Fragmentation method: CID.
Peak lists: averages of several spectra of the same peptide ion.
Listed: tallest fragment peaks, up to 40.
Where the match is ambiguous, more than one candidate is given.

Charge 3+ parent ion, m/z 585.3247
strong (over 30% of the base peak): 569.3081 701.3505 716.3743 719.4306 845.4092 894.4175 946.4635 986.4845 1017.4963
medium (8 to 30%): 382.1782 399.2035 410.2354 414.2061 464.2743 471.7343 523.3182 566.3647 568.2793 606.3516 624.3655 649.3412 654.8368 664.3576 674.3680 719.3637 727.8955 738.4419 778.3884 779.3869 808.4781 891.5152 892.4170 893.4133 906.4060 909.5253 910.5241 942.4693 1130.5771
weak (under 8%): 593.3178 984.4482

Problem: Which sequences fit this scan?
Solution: ELGKPVLATEFGLSHR
Chance of being right: 0.99

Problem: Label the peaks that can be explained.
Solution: 382.1782 is y3-NH3, 399.2035 is y3, 410.2354 is b4-H2O, 414.2061 is y7-H2O^2+, 569.3081 is y5, 593.3178 is b11^2+, 606.3516 is b6-H2O, 624.3655 is b6, 654.8368 is y12-H2O^2+, 716.3743 is y6, 719.4306 is b7-H2O, 727.8955 is y13^2+, 808.4781 is b8, 845.4092 is y7, 891.5152 is b9-H2O, 909.5253 is b9, 910.5241 is b9 13C, 946.4635 is y8, 1017.4963 is y9, 1130.5771 is y10